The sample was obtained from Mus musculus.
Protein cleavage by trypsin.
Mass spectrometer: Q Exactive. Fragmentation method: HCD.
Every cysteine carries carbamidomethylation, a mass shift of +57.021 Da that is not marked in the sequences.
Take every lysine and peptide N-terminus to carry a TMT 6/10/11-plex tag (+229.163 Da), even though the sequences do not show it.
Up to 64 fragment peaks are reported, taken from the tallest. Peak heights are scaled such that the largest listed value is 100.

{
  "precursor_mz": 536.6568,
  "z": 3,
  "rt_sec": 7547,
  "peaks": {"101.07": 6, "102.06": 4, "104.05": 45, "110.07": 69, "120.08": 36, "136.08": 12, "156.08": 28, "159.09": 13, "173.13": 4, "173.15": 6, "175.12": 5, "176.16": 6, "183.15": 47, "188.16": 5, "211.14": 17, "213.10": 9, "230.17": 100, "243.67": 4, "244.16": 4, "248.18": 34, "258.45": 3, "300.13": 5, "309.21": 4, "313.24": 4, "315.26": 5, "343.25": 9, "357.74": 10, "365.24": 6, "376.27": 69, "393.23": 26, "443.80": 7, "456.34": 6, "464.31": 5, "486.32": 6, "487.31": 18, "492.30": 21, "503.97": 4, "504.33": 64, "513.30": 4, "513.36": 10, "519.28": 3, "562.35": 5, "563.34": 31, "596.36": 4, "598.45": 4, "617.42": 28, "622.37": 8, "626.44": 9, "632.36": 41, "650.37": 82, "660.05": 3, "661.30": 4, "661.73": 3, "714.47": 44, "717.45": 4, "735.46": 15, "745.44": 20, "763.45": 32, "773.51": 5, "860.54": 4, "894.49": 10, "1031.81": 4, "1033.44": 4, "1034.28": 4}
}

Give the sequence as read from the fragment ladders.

Precursor m/z 536.6568 at 3+ works out to 1606.949 Da neutral mass.

For the y series, read from the C-terminus and start from water plus a proton (19.018):
y1 376.27: +357.25 = K(+229.16)
y2 504.33: +128.06 = Q
y3 617.42: +113.09 = L/I
y4 714.47: +97.05 = P
From the end of the y ladder to the whole peptide (MH+): 893.49 = residues left unassigned

The b ladder begins at 1.007 (a proton) and is read from the N-terminus:
b1 393.23: +392.22 = Y with the terminal +229.16
b2 492.30: +99.07 = V
b3 563.34: +71.04 = A
b4 650.37: +87.03 = S
b5 763.45: +113.08 = L/I
b6 894.49: +131.04 = M

The spectrum matches YVASLMPLQK, whose calculated mass is 1606.952 Da. These steps cannot tell L from I.

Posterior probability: 99%
Peak identities:
immonium Q 101.07
immonium M 104.05
immonium Y 136.08
int PL-CO 183.15
int PL 211.14
tag ion 230.17
y2-NH3++ 244.16
y3++ 309.21
y4++ 357.74
a1 365.24
y1 376.27
b1 393.23
a2 464.31
y2-H2O 486.32
y2-NH3 487.31
b2 492.30
y2 504.33
b3 563.34
y3 617.42
a4 622.37
b4-H2O 632.36
b4 650.37
y4 714.47
a5 735.46
b5-H2O 745.44
b5 763.45
b6 894.49